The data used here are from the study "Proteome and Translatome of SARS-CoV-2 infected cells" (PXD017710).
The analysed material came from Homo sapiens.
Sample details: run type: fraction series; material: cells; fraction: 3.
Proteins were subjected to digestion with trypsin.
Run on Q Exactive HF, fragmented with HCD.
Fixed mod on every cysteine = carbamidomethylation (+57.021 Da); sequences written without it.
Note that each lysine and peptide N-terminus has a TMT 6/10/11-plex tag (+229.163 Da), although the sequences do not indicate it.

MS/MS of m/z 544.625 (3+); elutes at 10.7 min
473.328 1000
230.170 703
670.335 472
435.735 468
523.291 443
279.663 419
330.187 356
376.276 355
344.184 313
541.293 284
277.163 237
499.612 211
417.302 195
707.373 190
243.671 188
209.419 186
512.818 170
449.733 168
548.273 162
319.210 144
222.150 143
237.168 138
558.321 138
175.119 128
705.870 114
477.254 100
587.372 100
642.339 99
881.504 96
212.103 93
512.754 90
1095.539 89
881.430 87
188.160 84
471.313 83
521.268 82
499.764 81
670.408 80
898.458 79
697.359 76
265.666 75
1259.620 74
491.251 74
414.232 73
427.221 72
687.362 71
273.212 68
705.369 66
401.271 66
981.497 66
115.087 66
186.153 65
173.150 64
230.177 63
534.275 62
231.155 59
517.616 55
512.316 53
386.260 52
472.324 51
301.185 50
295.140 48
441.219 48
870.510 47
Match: GRDEPNM(ox)NPK
Est. probability: 0.99
Modified residues: oxidation on M7; Formula: C62[13C]8H116N18[15N]2O22S; Calculated mass: 1630.8503 Da; Backbone bonds with an ion: 7 of 9; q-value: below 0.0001; Residues whose order the peaks leave open: G1-R2, P5-N6
Explained peaks:
ion	m/z
y1 +K	376.28
y2 +P	473.33
y2 2+	237.17
y3 +N	587.37
b2 2+ +GR	222.15
b3 +D	558.32
b3 2+	279.66
b4 +E	687.36
b4 2+	344.18
b6 +PN	898.46
b6 2+	449.73
y4-CH4SO	670.41
y6-CH4SO	881.50
b3-NH3	541.29
b4-NH3	670.34
b6-NH3	881.43
b6-NH3 2+	441.22
b7-CH4SO	981.50
b8-CH4SO	1095.54
precursor-CH4SO 3+	523.29
cleaved tag	230.17